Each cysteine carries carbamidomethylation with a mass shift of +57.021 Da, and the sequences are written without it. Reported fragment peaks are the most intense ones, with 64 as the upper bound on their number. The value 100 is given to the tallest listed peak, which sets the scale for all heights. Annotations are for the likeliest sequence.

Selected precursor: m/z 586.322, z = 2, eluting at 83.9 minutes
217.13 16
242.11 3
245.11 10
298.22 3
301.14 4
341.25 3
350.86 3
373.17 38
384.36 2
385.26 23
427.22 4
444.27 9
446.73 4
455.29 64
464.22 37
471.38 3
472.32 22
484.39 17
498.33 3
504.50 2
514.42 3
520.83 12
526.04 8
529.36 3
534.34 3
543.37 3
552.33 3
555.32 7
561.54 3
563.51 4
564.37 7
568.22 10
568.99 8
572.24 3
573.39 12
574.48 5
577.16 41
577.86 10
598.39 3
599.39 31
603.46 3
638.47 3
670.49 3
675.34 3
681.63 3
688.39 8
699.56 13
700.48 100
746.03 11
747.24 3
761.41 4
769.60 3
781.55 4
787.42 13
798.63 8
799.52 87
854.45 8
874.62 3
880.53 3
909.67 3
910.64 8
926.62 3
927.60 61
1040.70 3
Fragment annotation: 298.22 is y(2), 385.26 is y(3), 484.39 is y(4), 599.39 is y(5), 700.48 is y(6), 350.86 is y(6)++, 799.52 is y(7), 927.60 is y(8), 464.22 is y(8)++, 1040.70 is y(9), 520.83 is y(9)++, 245.11 is b(2), 373.17 is b(3), 472.32 is b(4), 573.39 is b(5), 688.39 is b(6), 787.42 is b(7), 874.62 is b(8), 781.55 is y(7)-H2O, 910.64 is y(8)-NH3, 455.29 is b(4)-NH3, 555.32 is b(5)-H2O, 217.13 is a(2), 444.27 is a(4), 577.16 is precursor-H2O++, 574.48 is b(5) isotope
Potential peptides:
1) MLQVTDVSLR[Label:13C(6)15N(4)], confident
PTMs: a heavy SILAC label on R10
Molecular formula: C43[13C]6H88N10[15N]4O16S
Cleavages seen: 8 of 9
Observed mass: 1170.629 Da
Residues the ladder does not order: L9-R10

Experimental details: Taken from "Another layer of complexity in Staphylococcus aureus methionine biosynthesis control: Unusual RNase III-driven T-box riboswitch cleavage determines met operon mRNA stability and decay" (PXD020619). The sample was prepared from Staphylococcus aureus subsp. aureus str. Newman. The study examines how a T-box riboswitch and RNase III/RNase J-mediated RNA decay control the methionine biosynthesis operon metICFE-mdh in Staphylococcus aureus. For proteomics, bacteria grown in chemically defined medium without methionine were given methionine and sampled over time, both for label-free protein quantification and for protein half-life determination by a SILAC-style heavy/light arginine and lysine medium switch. Protease: trypsin. Precursor fragmentation: CID. The fragment scans are low resolution (about ±0.5 m/z).